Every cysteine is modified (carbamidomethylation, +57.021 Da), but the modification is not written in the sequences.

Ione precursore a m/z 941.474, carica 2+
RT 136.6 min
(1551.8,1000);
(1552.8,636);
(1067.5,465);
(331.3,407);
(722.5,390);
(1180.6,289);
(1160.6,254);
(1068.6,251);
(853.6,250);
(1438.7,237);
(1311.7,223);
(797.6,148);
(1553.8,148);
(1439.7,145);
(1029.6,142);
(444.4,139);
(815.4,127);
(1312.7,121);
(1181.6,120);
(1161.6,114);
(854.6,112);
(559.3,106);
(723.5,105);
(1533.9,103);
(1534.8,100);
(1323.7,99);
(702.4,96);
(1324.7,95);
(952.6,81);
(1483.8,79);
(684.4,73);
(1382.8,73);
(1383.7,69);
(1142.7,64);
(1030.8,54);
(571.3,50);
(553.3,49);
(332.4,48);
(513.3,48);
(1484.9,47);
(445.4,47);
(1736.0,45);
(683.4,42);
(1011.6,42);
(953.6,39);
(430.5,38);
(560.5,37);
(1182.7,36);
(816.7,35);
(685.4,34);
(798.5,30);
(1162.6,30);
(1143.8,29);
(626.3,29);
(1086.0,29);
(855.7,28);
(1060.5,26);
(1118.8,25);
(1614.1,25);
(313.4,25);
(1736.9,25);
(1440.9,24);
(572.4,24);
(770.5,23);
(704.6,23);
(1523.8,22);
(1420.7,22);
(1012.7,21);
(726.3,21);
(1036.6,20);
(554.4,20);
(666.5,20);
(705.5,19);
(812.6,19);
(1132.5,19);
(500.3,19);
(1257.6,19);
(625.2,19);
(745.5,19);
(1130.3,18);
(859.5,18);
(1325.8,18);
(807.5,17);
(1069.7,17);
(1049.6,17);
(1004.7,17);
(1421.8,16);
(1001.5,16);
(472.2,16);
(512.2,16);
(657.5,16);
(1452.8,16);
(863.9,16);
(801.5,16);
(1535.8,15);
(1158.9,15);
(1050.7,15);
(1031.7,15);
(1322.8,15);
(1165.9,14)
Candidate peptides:
1. GVLETAMLDVMYDIPSK [99%]
Modifications: none | Theoretical neutral mass: 1880.9264 Da | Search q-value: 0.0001 | Organism: Bdellovibrio bacteriovorus | Measured neutral mass: 1880.933 Da | Order not shown by the fragments: G1-E4, P15-S16
Labelled peaks:
1551.8,b14+
1552.8,b14+ iso1
1067.5,y9+
331.3,y3+
722.5,y6+
1180.6,y10+
1160.6,b11+
1068.6,y9+ iso1
853.6,y7+
1438.7,b13+
1311.7,y11+
797.6,b8-H2O+
1439.7,b13+ iso1
1029.6,b10+
444.4,y4+
815.4,b8+
1312.7,y11+ iso1
1181.6,y10+ iso1
1161.6,b11+ iso1
854.6,y7+ iso1
559.3,y5+
723.5,y6+ iso1
1533.9,b14-H2O+
1534.8,b14-H2O+ iso1
1323.7,b12+
702.4,b7+
1324.7,b12+ iso1
952.6,y8+
1483.8,y13+
684.4,b7-H2O+
1382.8,y12+
1383.7,y12+ iso1
1142.7,b11-H2O+
1030.8,b10+ iso1
571.3,b6+
553.3,b6-H2O+
1484.9,y13+ iso1
445.4,y4+ iso1
1736.0,b16+
1011.6,b10-H2O+
953.6,y8+ iso1
560.5,y5+ iso1
798.5,b8-H2O+ iso1
1143.8,b11-H2O+ iso1
313.4,y3-H2O+
1736.9,b16+ iso1
572.4,b6+ iso1
1523.8,a14+
1420.7,b13-H2O+
1012.7,b10-H2O+ iso1
554.4,b6-H2O+ iso1
1421.8,b13-H2O+ iso1

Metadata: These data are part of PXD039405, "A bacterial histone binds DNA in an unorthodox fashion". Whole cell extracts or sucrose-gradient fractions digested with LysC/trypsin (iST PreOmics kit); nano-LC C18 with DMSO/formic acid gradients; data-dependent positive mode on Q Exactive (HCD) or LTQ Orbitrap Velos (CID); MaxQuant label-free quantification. The sample: organism: Bdellovibrio bacteriovorus; material: cells; extract: sucrose gradient top fraction (soluble cytosolic proteins); method: LTQ Orbitrap Velos, CID, 120 min stepped gradient. The digest was prepared with trypsin. Fragmentation was done with CID. MS2 resolution: low (0.5 m/z tolerance).